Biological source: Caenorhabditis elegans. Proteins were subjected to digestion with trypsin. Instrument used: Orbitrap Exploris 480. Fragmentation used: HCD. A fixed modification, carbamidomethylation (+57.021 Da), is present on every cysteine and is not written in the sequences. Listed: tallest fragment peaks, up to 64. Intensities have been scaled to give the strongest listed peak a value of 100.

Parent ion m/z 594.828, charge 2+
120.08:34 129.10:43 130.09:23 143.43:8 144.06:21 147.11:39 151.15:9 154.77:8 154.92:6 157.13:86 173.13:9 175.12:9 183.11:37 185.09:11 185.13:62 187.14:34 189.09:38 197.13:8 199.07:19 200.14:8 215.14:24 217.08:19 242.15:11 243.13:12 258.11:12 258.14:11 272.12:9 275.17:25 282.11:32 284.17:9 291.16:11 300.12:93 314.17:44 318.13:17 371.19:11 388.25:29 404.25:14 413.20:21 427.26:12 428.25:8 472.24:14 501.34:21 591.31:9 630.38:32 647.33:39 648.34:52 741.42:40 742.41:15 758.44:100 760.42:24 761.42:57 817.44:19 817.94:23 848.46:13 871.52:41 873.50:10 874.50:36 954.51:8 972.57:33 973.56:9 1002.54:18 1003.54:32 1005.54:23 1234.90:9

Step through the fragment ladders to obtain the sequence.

The 2+ precursor at m/z 594.828 corresponds to a neutral mass of 1187.641 Da.

y-ion series, C-terminus onward, starting at 19.018 (water plus a proton):
y1 147.11: +128.09 = K
y2 275.17: +128.06 = Q
y3 388.25: +113.08 = L/I
y4 501.34: +113.09 = L/I
y5 630.38: +129.04 = E
y6 758.44: +128.06 = Q
y7 871.52: +113.08 = L/I
y8 972.57: +101.05 = T
Whole peptide (MH+) minus the last y ion: 216.08 = possibly D + T, or E + S

b ladder from the N-terminus, baseline proton = 1.007:
b2 217.08: +216.07 = possibly D + T, or E + S
b3 318.13: +101.05 = T

These singly charged ions give only part of the sequence: [gap 216.07]TLQELLQK. Leu and Ile weigh the same, so both are written L.

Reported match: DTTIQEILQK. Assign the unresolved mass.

The gap of 216.07 is DT, calculated 216.075.
The peptide's calculated mass is 1187.640 Da.

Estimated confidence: 0.99
Peak identities: 129.10 -> y1-H2O+, 130.09 -> y1-NH3+, 147.11 -> y1+, 189.09 -> a2+, 199.07 -> b2-H2O+, 217.08 -> b2+, 258.14 -> y2-NH3+, 275.17 -> y2+, 300.12 -> b3-H2O+, 318.13 -> b3+, 371.19 -> internal IQE, 388.25 -> y3+, 413.20 -> b4-H2O+, 427.26 -> y7-H2O++, 472.24 -> internal TIQE, 501.34 -> y4+, 630.38 -> y5+, 741.42 -> y6-NH3+, 758.44 -> y6+, 871.52 -> y7+, 972.57 -> y8+